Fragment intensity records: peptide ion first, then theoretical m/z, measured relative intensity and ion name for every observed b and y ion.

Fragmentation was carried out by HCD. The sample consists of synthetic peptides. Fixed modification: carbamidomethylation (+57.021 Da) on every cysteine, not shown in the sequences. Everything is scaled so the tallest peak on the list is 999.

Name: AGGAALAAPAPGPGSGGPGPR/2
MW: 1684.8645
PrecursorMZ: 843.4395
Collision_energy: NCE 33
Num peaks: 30
129.066 5 b2
175.119 8 y1
186.087 30 b3
257.124 114 b4
272.172 8 y2
328.162 206 b5
419.712 8 y10 2+
426.246 17 y4
441.246 152 b6
468.238 128 y11 2+
483.267 11 y5
503.757 16 y12 2+
512.283 185 b7
540.289 16 y6
552.283 28 y13 2+
583.320 59 b8
587.802 20 y14 2+
627.321 8 y7
680.373 11 b9
684.342 6 y8
751.410 6 b10
781.395 26 y9
838.417 24 y10
935.469 257 y11
1006.506 43 y12
1103.559 999 y13
1174.596 256 y14
1245.633 202 y15
1358.718 35 y16
1429.755 10 y17

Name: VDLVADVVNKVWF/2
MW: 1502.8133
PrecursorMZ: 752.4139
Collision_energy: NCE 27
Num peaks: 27
166.086 174 y1
215.103 219 b2
328.187 999 b3
352.166 586 y2
427.255 241 b4
446.258 6 y7 2+
451.234 10 y3
498.292 102 b5
527.301 70 b10 2+
539.290 37 y9 2+
579.329 78 y4
613.319 255 b6
669.874 155 b12 2+
693.372 126 y5
712.388 271 b7
792.440 126 y6
811.456 140 b8
891.509 70 y7
925.499 71 b9
1006.536 109 y8
1053.594 170 b10
1077.573 244 y9
1152.662 877 b11
1176.641 60 y10
1289.725 14 y11
1338.742 38 b12
1404.752 7 y12

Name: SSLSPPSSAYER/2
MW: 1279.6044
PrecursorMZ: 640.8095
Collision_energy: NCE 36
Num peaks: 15
175.071 102 b2
175.119 99 y1
288.155 83 b3
304.162 8 y2
375.187 69 b4
405.193 252 y7 2+
453.719 594 y8 2+
467.225 30 y3
538.262 36 y4
625.294 94 y5
712.326 207 y6
809.379 728 y7
906.432 999 y8
993.464 325 y9
1106.548 30 y10

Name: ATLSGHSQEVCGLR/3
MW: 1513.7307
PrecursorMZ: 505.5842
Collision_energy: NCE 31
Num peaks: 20
173.092 999 b2
175.119 69 y1
253.131 17 y4 2+
288.203 11 y2
302.665 16 y5 2+
345.224 54 y3
474.732 37 y8 2+
505.255 417 y4
505.749 348 b10 2+
543.261 131 y9 2+
571.772 129 y10 2+
604.324 71 y5
615.288 424 y11 2+
654.321 26 b7
671.830 488 y12 2+
722.354 113 y13 2+
733.366 49 y6
861.425 53 y7
911.422 32 b9
948.457 133 y8

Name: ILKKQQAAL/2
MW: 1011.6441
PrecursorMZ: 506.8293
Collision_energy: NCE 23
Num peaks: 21
132.102 47 y1
203.139 121 y2
227.175 419 b2
242.186 18 b4 2+
274.176 37 y3
355.270 25 b3
370.245 18 b6 2+
393.745 534 y7 2+
402.235 37 y4
405.763 259 b7 2+
441.282 999 b8 2+
450.287 610 y8 2+
483.365 41 b4
530.293 47 y5
611.424 51 b5
658.388 235 y6
739.482 64 b6
786.483 553 y7
810.520 110 b7
881.557 42 b8
899.567 69 y8

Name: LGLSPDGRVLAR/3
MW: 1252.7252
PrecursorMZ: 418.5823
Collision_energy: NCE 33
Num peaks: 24
171.113 120 b2
175.119 109 y1
229.658 1 y4 2+
246.156 16 y2
284.197 11 b3
307.708 3 y5 2+
336.219 576 y6 2+
359.240 18 y3
371.229 8 b4
393.733 35 y7 2+
398.719 5 b8 2+
442.259 252 y8 2+
458.309 33 y4
485.775 410 y9 2+
540.314 1 b11 2+
542.317 270 y10 2+
570.828 999 y11 2+
583.309 1 b6
671.431 4 y6
786.458 2 y7
796.431 10 b8
883.511 5 y8
895.500 4 b9
970.543 1 y9

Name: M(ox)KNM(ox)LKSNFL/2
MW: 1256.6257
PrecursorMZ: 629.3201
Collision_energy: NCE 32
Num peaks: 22
132.102 207 y1
276.138 795 b2
279.170 999 y2
389.701 71 b6 2+
390.181 302 b3
393.213 70 y3
433.217 110 b7 2+
480.245 65 y4
490.239 409 b8 2+
491.755 91 y8 2+
537.216 215 b4
555.802 248 y9 2+
563.773 474 b9 2+
608.340 652 y5
650.300 474 b5
721.424 307 y6
778.395 215 b6
865.427 85 b7
868.460 306 y7
979.470 257 b8
982.503 734 y8
1110.598 67 y9

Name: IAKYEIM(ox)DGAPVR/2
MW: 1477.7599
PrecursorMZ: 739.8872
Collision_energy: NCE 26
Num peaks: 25
175.119 85 y1
274.187 7 y2
313.223 157 b3
371.240 213 y3
437.726 6 y8 2+
442.277 45 y4
476.287 287 b4
499.299 327 y5
583.779 19 y10 2+
605.329 180 b5
614.326 135 y6
647.827 999 y11 2+
683.345 455 y12 2+
718.413 126 b6
761.361 250 y7
865.449 29 b7
874.445 243 y8
980.476 87 b8
1003.488 359 y9
1037.497 11 b9
1108.534 63 b10
1166.551 489 y10
1294.646 50 y11
1304.656 25 b12
1365.683 10 y12

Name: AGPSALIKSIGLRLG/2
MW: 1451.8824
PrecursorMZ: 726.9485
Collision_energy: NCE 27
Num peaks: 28
189.123 32 y2
226.119 34 b3
313.151 73 b4
345.224 121 y3
384.188 280 b5
458.309 53 y4
497.272 573 b6
515.330 353 y5
535.358 83 y10 2+
570.877 85 y11 2+
610.356 380 b7
614.393 31 y12 2+
628.414 207 y6
632.890 322 b13 2+
662.919 942 y13 2+
689.432 286 b14 2+
691.430 407 y14 2+
715.446 858 y7
738.451 90 b8
825.483 103 b9
843.541 999 y8
938.567 74 b10
956.625 632 y9
995.588 41 b11
1069.709 457 y10
1108.672 40 b12
1140.746 141 y11
1227.778 87 y12